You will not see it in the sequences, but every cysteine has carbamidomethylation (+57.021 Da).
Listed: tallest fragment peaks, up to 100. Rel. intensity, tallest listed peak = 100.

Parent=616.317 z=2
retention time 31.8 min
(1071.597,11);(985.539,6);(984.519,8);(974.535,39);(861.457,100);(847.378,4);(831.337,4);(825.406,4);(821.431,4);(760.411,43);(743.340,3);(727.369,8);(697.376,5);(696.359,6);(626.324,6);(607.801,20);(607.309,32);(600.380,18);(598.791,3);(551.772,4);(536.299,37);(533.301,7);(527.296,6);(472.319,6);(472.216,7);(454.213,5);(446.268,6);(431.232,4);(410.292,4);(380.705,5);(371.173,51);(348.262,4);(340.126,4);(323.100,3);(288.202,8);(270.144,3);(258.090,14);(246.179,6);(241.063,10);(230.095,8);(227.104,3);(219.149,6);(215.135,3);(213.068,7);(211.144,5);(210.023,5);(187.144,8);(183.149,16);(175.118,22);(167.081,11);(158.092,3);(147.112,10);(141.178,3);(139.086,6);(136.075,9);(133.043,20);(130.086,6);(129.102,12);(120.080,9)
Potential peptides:
1) CPITCQAIIR (very high)
Modified residues: only the fixed ones
Matched intensity: 70%
Bond coverage: 9 of 9
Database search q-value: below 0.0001
Protein: Pre-mRNA-processing factor 6 (prp-6, Q9GRZ2)
Organism: Caenorhabditis elegans
Residues whose order the peaks leave open: none
Peak identities:
a1+ 133.043
y1-NH3+ 158.092
y1+ 175.118
internal PI-CO 183.149
internal PI 211.144
a2+ 230.095
b2+ 258.090
y2+ 288.202
b3+ 371.173
y6++ 380.705
y7++ 431.232
b4-H2O+ 454.213
b4+ 472.216
y4+ 472.319
y9-H2O++ 527.296
y9++ 536.299
y5+ 600.380
precursor-H2O++ 607.309
precursor-NH3++ 607.801
y6+ 760.411
b7+ 831.337
y7+ 861.457
y8+ 974.535
y9+ 1071.597

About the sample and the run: The origin of the sample is Caenorhabditis elegans. Sample conditions: material: embryos; treatment: heat stress (26 °C); extract: GFP-Trap immunoprecipitation. The peptides come from proteins digested with trypsin. Mass spectrometer: Orbitrap Exploris 480. Fragmentation method: HCD.